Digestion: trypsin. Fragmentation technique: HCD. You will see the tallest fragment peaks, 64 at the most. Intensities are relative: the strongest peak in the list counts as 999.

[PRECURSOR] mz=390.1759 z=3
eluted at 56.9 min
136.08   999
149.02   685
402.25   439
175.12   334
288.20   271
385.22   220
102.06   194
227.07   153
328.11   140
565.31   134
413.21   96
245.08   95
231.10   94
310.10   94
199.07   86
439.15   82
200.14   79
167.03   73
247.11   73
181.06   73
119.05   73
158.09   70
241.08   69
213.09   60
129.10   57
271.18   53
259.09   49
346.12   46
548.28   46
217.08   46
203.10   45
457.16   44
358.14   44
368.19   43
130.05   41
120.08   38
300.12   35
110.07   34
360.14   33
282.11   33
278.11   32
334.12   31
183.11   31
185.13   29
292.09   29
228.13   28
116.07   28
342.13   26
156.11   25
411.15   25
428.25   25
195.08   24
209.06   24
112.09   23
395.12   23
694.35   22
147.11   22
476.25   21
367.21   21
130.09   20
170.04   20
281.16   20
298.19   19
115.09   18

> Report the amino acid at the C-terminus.
R (arginine).

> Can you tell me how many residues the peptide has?
Residues: 9.

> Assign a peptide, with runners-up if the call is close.
1) EDTEEYNLR (confidence 99%)

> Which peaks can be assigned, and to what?
Y immonium (136.08), y3 (402.25), y1 (175.12), y2 (288.20), y3-NH3 (385.22), a1 (102.06), b2-H2O (227.07), b3-H2O (328.11), y4 (565.31), b2 (245.08), TE internal (231.10), NL-CO internal (200.14), y1-NH3 (158.09), EE-H2O internal (241.08), TE-H2O internal (213.09), y2-NH3 (271.18), EE internal (259.09), b3 (346.12), y4-NH3 (548.28), a2 (217.08), TE-CO internal (203.10), b4-H2O (457.16), TEE internal (360.14), YN internal (278.11), NL internal (228.13), TEE-H2O internal (342.13), R-NH3 immonium (112.09), y5 (694.35)

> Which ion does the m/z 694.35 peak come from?
m/z 694.35 represents y5, namely the last 5 residues (EYNLR), charge 1+.

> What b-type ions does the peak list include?
b2 and b3.